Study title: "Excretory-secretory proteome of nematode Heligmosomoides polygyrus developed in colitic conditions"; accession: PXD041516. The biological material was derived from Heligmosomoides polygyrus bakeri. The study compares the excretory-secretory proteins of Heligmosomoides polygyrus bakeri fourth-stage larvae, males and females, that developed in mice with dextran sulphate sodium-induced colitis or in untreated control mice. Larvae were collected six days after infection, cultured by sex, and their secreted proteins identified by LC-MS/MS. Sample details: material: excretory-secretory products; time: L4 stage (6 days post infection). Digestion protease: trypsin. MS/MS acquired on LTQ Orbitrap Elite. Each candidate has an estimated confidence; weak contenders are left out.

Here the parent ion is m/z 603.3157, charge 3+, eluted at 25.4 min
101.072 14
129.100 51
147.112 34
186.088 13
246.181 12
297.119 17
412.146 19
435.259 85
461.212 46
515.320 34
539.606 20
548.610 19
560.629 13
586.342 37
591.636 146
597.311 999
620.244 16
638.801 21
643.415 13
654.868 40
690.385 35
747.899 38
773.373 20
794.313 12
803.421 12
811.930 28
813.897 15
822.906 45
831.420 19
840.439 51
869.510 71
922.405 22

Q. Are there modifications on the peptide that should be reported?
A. No.

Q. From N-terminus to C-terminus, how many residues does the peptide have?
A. 17 residues in total.

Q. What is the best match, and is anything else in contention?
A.
1. QGQDAHSSKPEKPATVK (confidence 99%)

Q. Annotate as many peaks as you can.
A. 597.311 [prec-H2O+++] | 435.259 [y8++] | 869.510 [y8] | 840.439 [y16++] | 461.212 [b9-H2O++] | 822.906 [b16-NH3++] | 654.868 [y12++] | 747.899 [y14++] | 586.342 [y11++] | 690.385 [y13++] | 147.112 [y1] | 515.320 [y5] | 811.930 [y15++] | 922.405 [b9-NH3] | 638.801 [b12-NH3++] | 773.373 [b15-NH3++] | 412.146 [b4-NH3] | 831.420 [b16++] | 297.119 [b3-NH3] | 620.244 [b6-NH3] | 101.072 [a1] | 560.629 [y16+++] | 186.088 [b2] | 643.415 [y6] | 794.313 [b8-NH3] | 246.181 [y2] | 803.421 [y15-NH3++]